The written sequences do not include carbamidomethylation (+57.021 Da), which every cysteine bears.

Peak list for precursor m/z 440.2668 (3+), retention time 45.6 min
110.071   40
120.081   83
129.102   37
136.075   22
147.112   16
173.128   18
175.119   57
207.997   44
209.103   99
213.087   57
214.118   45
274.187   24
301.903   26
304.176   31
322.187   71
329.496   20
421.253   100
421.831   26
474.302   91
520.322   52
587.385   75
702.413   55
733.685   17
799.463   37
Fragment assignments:
  421.253 b4
  209.103 b2
  474.302 y4
  587.385 y5
  322.187 b3
  213.087 int PD
  175.119 y1
  702.413 y6
  520.322 b5
  110.071 imm. H
  799.463 y7
  304.176 b3-H2O
  274.187 y2
Candidate sequences:
1) HAIVVPDLSLVR (99%)
Modifications: none | Molecular formula: C60H103N17O16 | Monoisotopic mass: 1317.7769 Da | Precursor mass error: +1.3 ppm | Share of listed intensity explained: 69% | Measured neutral mass: 1317.779 Da

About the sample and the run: For digestion, trypsin was used. Instrument: Q Exactive, HCD.